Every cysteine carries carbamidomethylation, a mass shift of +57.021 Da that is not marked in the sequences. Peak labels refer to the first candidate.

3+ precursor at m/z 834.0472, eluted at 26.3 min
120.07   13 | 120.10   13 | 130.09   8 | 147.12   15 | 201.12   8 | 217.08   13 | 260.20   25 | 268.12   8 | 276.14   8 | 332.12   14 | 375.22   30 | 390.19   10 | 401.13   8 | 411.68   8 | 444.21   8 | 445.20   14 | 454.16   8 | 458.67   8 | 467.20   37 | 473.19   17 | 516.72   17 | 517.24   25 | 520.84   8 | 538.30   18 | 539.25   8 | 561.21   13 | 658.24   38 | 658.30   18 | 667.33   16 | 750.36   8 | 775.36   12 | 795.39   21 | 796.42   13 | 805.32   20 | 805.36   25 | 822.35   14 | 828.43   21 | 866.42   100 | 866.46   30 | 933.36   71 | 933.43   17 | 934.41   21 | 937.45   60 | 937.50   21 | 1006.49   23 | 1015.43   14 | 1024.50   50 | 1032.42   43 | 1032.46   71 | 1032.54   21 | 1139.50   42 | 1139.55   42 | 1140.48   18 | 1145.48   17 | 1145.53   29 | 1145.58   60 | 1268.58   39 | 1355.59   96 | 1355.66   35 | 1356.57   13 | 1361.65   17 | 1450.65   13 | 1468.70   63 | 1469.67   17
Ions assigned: y1-NH3 = 130.09, int(IS) = 201.12, int(SE) = 217.08, y2 = 260.20, int(FQ) = 276.14, y3 = 375.22, b8++ = 467.20, b9++ = 516.72, y5 = 667.33, y14-H2O++ = 775.36, y6 = 795.39, b7 = 805.32, y7 = 866.42, y8 = 937.45, y9-H2O = 1006.49, b9-NH3 = 1015.43, y9 = 1024.50, b9 = 1032.46, y10 = 1139.50, b10 = 1145.53, y11 = 1268.58, y12 = 1355.59, y13-H2O = 1450.65, y13 = 1468.70
Best match: HYGDANFQVISEDSAAQEYDLK
Confidence: high
Modified residues: none | Elemental formula: C109H158N28O40 | Matched intensity: 51% | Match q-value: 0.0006 | Neutral mass: 2499.120 Da

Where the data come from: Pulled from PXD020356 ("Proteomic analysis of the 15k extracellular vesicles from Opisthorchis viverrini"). Organism of origin: Opisthorchis viverrini. Conditions of this sample: material: extracellular vesicles pelleting at 15,000 g (microvesicles); extract: EV cargo (luminal) proteins. The protease used was trypsin. Acquisition was done on TripleTOF 6600.